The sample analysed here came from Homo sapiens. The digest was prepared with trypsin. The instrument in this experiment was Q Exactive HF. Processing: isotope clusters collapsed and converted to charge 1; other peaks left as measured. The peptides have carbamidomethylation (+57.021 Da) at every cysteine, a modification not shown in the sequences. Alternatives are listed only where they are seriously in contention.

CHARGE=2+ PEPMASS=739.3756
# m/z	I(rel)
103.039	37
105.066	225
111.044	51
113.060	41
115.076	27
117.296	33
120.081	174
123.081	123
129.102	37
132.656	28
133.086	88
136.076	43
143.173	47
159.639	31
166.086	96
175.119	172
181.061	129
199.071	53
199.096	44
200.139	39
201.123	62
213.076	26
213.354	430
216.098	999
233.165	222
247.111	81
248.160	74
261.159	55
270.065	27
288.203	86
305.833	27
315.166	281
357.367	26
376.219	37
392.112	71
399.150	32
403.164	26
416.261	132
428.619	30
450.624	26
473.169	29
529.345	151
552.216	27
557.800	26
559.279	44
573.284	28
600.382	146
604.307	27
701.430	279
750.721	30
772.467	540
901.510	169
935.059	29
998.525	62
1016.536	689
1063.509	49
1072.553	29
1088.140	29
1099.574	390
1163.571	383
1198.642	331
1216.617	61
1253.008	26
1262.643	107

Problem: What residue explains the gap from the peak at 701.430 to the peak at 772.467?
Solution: The spacing of 71.037 matches alanine (A), whose residue mass is 71.037.

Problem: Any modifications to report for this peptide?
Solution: Yes, specifically oxidation on M4.

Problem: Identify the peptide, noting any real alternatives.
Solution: SQVM(+15.99)DEATALQLR [highly likely]; or NTVM(+15.99)GRVLEEASR [less likely]
More than one sequence is compatible with the scan.

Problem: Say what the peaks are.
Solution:
y1: 175.119
y2: 288.203
y3: 416.261
y4: 529.345
y5: 600.382
y6: 701.430
y7: 772.467
y8: 901.510
y9: 1016.536
y10: 1163.571
y11: 1262.643
b2: 216.098
b3: 315.166
y9-H2O: 998.525
y10-CH4SO: 1099.574
y10-H2O 2+: 573.284
y11-CH4SO: 1198.642
b2-NH3: 199.071
int VM(+15.99): 247.111
int M(+15.99)DE: 392.112